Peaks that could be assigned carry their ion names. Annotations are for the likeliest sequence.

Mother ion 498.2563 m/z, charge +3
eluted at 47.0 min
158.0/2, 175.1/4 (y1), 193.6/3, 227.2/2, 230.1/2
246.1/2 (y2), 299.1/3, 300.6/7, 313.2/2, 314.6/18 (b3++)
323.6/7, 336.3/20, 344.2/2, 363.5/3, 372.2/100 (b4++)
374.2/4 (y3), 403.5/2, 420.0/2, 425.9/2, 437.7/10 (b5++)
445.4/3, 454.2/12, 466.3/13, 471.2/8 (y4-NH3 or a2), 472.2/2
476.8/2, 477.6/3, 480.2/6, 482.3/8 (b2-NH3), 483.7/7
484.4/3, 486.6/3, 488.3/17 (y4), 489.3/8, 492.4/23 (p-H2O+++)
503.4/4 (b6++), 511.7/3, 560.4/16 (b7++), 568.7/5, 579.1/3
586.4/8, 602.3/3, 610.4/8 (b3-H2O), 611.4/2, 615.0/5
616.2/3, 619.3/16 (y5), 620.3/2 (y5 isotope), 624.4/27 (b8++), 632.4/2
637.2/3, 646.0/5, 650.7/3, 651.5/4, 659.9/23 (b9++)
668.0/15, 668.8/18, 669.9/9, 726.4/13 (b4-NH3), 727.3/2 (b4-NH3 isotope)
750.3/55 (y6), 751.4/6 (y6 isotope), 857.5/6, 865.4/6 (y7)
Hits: {"[TMT6plex]-RIEDMMNQAR": "99%"}
Mods: a TMT 6/10/11-plex tag on the N-terminus
Calculated monoisotopic mass: 1491.7489 Da
Matched intensity: 63%
Taxon: Homo sapiens
Order not shown by the fragments: R1-E3

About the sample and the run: Organism: Homo sapiens. Experimental condition: fraction: 5. Proteolytic enzyme: trypsin. Fragmentation: CID; instrument: Orbitrap Fusion Lumos. The fragment scans are low resolution (about ±0.5 m/z).